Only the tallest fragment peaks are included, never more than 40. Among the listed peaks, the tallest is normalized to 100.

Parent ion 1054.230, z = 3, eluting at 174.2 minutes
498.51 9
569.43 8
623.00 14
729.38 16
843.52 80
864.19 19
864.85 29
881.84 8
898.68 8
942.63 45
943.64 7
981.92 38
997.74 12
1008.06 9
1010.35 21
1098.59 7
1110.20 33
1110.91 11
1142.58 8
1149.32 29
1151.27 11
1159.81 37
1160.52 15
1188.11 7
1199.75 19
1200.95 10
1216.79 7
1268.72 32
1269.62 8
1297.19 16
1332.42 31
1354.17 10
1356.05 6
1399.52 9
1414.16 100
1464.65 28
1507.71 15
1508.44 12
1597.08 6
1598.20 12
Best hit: KIPDPEAIPPNILSYLVTGISVNC[Carbamidomethyl]AYTSK
Confidence: fairly confident
Competing matches: none in contention
PTMs: carbamidomethylation on C24 | Chemical formula: C143H230N34O44S | Monoisotopic mass: 3159.6526 Da | Share of listed intensity explained: 75% | Cleavages seen: 12 of 28
Marked peaks:
ion	m/z
y4	498.51
y5 +A	569.43
y6 +C[Carbamidomethyl]	729.38
y7 +N	843.52
y8 +V	942.63
y10 +IS	1142.58
y11 +G	1199.75
y21^2+	1149.32
y25^2+	1354.17
b8	864.85
b16^2+	881.84
b18^2+ +VT	981.92
b19^2+ +G	1010.35
b21^2+ +IS	1110.20
b22^2+ +V	1159.81
b23^2+ +N	1216.79
b25^2+ +C[Carbamidomethyl]A	1332.42
b26^2+ +Y	1414.16
b27^2+ +T	1464.65
b12-17	1268.72
y11 13C	1200.95
b12-17 13C	1269.62

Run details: The origin of the sample is Bos taurus. SDS lysis, sonication, trypsin digestion on S-Trap filters; nanoUPLC C18 column, 201 min gradient, LTQ Orbitrap XL, DDA with CID top 10; label-free quantification. The sample: material: brain cortex; health: healthy; treatment: adult (7-12 years). Proteins were subjected to digestion with trypsin. Ion dissociation was performed by CID. Fragments were measured at unit resolution, so match them within 0.5 m/z.